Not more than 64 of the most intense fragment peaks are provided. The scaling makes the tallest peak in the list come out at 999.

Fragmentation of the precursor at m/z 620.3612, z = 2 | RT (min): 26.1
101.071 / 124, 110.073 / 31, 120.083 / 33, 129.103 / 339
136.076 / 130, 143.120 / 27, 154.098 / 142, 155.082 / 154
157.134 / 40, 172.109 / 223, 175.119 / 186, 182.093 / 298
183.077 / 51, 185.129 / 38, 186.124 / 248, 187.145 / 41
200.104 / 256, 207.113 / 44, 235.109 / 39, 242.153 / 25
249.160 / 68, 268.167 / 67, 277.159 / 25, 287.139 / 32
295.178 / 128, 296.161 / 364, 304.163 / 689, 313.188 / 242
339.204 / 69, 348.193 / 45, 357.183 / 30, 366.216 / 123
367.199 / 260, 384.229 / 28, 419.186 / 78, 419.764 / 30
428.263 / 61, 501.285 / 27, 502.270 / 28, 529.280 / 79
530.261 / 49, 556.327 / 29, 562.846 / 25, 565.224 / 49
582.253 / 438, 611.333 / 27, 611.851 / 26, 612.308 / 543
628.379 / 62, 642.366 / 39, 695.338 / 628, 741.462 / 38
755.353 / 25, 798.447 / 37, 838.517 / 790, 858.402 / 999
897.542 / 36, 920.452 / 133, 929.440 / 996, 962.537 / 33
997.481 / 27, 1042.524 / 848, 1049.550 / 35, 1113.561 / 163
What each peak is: y1 175.119, b7-H2O^2+ 348.193, y8^2+ 419.764, y4 428.263, y11^2+ 562.846, y6 628.379, y7 741.462, y8 838.517
Best candidate: DTGKPITVPVGR [likely, 65%]

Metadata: The specimen is from Desulfofundulus sp. TPOSR. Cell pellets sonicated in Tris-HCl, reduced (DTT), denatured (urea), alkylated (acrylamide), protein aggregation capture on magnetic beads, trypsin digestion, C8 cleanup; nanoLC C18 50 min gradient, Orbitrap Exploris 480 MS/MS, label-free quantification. Sample details: strain: TPOSR (DSM 110707); genome: GCF_011393055.1; material: cells; treatment: lactate (20 mM) as electron donor; time: mid-exponential phase. Protease used: trypsin. The spectra come from Orbitrap Exploris 480, and fragmentation was by HCD.